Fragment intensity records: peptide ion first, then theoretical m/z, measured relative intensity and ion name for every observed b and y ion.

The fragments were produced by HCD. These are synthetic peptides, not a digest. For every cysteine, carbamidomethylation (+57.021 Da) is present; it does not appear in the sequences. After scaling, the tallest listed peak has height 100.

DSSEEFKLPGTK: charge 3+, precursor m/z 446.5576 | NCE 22
(201.621;5) <y4 2+>
(203.066;14) <b2>
(395.745;7) <y7 2+>
(402.235;13) <y4>
(460.266;4) <y8 2+>
(515.319;3) <y5>
(524.787;13) <y9 2+>
(568.303;100) <y10 2+>
(611.819;17) <y11 2+>
(790.482;1) <y7>

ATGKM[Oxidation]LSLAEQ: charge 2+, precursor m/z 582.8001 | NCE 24
(147.076;100) <y1>
(173.092;18) <b2>
(276.119;36) <y2>
(347.156;25) <y3>
(445.244;18) <b9 2+>
(460.240;14) <y4>
(496.758;7) <y9 2+>
(505.244;7) <b5>
(509.766;25) <b10 2+>
(547.282;29) <y10 2+>
(618.328;18) <b6>
(705.360;21) <b7>
(818.444;32) <b8>
(889.481;61) <b9>
(992.508;11) <y9>
(1018.524;64) <b10>

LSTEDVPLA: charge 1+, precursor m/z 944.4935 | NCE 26
(201.123;2) <b2>
(203.139;3) <y2>
(300.192;100) <y3>
(399.260;11) <y4>
(431.214;5) <b4>
(546.241;38) <b5>
(645.309;49) <b6>
(742.362;4) <b7>
(855.446;5) <b8>

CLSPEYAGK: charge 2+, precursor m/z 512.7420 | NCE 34
(147.113;29) <y1>
(204.134;22) <y2>
(274.122;32) <b2>
(275.171;28) <y3>
(332.669;14) <y6 2+>
(361.154;34) <b3>
(438.235;33) <y4>
(567.277;12) <y5>
(587.249;3) <b5>
(664.330;65) <y6>
(751.362;100) <y7>
(864.446;8) <y8>

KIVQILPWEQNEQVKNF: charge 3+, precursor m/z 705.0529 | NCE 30
(166.086;19) <y1>
(242.186;4) <b2>
(254.150;3) <y4 2+>
(280.129;19) <y2>
(341.255;6) <b3>
(348.244;6) <b6 2+>
(396.771;5) <b7 2+>
(408.224;48) <y3>
(469.313;13) <b4>
(507.293;14) <y4>
(582.397;65) <b5>
(635.351;4) <y5>
(695.481;100) <b6>
(709.839;11) <y11 2+>
(739.904;7) <b12 2+>
(764.394;6) <y6>
(792.534;9) <b7>
(853.467;4) <b14 2+>
(878.437;14) <y7>
(978.614;21) <b8>
(1006.495;10) <y8>
(1107.656;13) <b9>
(1135.538;6) <y9>

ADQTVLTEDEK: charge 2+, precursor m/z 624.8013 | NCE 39
(147.113;100) <y1>
(187.071;74) <b2>
(276.155;64) <y2>
(315.130;14) <b3>
(391.182;64) <y3>
(416.178;9) <b4>
(520.225;45) <y4>
(621.273;96) <y5>
(734.357;91) <y6>
(833.425;31) <y7>
(934.473;27) <y8>

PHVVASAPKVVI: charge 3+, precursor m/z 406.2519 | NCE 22
(132.102;58) <y1>
(217.132;2) <b4 2+>
(231.170;5) <y2>
(235.119;25) <b2>
(252.650;3) <b5 2+>
(278.197;57) <y5 2+>
(296.166;6) <b6 2+>
(313.715;4) <y6 2+>
(331.685;4) <b7 2+>
(334.187;13) <b3>
(433.256;20) <b4>
(444.259;10) <b9 2+>
(458.334;4) <y4>
(493.793;78) <b10 2+>
(504.293;21) <b5>
(543.327;53) <b11 2+>
(555.386;100) <y5>
(591.325;38) <b6>
(626.424;8) <y6>
(662.362;27) <b7>
(713.456;7) <y7>
(759.415;1) <b8>
(887.510;2) <b9>
(986.578;2) <b10>

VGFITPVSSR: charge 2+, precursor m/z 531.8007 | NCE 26
(157.097;6) <b2>
(273.156;6) <y5 2+>
(304.166;44) <b3>
(323.680;7) <y6 2+>
(349.183;3) <y3>
(417.250;9) <b4>
(448.251;2) <y4>
(453.756;7) <y8 2+>
(482.267;1) <y9 2+>
(518.297;8) <b5>
(545.304;100) <y5>
(646.352;96) <y6>
(759.436;36) <y7>
(906.504;6) <y8>
(963.526;16) <y9>

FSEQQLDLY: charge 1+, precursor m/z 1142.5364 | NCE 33
(182.081;5) <y1>
(235.108;57) <b2>
(295.165;11) <y2>
(364.150;44) <b3>
(492.209;100) <b4>
(620.267;69) <b5>
(651.335;3) <y5>
(733.352;25) <b6>
(848.378;20) <b7>
(961.463;2) <b8>

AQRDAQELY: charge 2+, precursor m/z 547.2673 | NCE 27
(182.081;33) <y1>
(200.103;3) <b2>
(295.165;26) <y2>
(335.667;5) <b6 2+>
(356.204;2) <b3>
(400.188;39) <b7 2+>
(424.208;2) <y3>
(447.719;4) <y7 2+>
(456.730;20) <b8 2+>
(471.231;3) <b4>
(542.268;5) <b5>
(670.327;21) <b6>
(799.369;100) <b7>
(894.432;5) <y7>
(912.453;42) <b8>

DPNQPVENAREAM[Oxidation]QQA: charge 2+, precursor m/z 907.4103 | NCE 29
(213.087;22) <b2>
(218.114;9) <y2>
(327.130;36) <b3>
(346.172;8) <y3>
(455.188;100) <b4>
(493.208;7) <y4>
(552.241;5) <b5>
(564.245;1) <y5>
(651.310;8) <b6>
(661.310;2) <b12 2+>
(680.320;18) <y12 2+>
(734.828;5) <b13 2+>
(744.349;8) <y13 2+>
(780.352;5) <b7>
(798.857;8) <b14 2+>
(801.370;2) <y14 2+>
(849.388;13) <y7>
(849.897;7) <y15 2+>
(862.886;9) <b15 2+>
(920.425;10) <y8>
(965.432;1) <b9>
(1034.468;17) <y9>
(1121.533;3) <b10>
(1163.511;21) <y10>
(1250.576;3) <b11>
(1262.579;7) <y11>
(1321.613;4) <b12>
(1359.632;84) <y12>
(1468.649;2) <b13>
(1487.691;2) <y13>

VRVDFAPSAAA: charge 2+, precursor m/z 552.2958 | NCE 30
(161.092;31) <y2>
(232.129;4) <y3>
(319.161;2) <y4>
(344.692;7) <b6 2+>
(393.219;13) <b7 2+>
(416.214;20) <y5>
(436.735;13) <b8 2+>
(470.272;6) <b4>
(472.253;9) <b9 2+>
(487.251;2) <y6>
(507.772;5) <b10 2+>
(617.341;13) <b5>
(688.378;100) <b6>
(872.462;25) <b8>
(943.500;61) <b9>
(1014.537;4) <b10>

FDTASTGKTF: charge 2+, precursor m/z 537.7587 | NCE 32
(166.086;36) <y1>
(263.103;100) <b2>
(267.134;27) <y2>
(356.187;8) <y7 2+>
(364.150;36) <b3>
(395.229;17) <y3>
(435.187;3) <b4>
(452.250;29) <y4>
(455.219;11) <b9 2+>
(553.298;25) <y5>
(640.330;71) <y6>
(711.367;30) <y7>
(812.415;41) <y8>
(909.431;13) <b9>
(927.442;24) <y9>

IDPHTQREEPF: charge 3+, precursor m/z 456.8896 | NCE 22
(166.086;13) <y1>
(229.118;21) <b2>
(263.139;8) <y2>
(424.722;8) <b7 2+>
(489.244;2) <b8 2+>
(522.249;8) <y8 2+>
(553.765;14) <b9 2+>
(570.775;100) <y9 2+>
(602.291;19) <b10 2+>
(628.289;20) <y10 2+>
(906.432;3) <y7>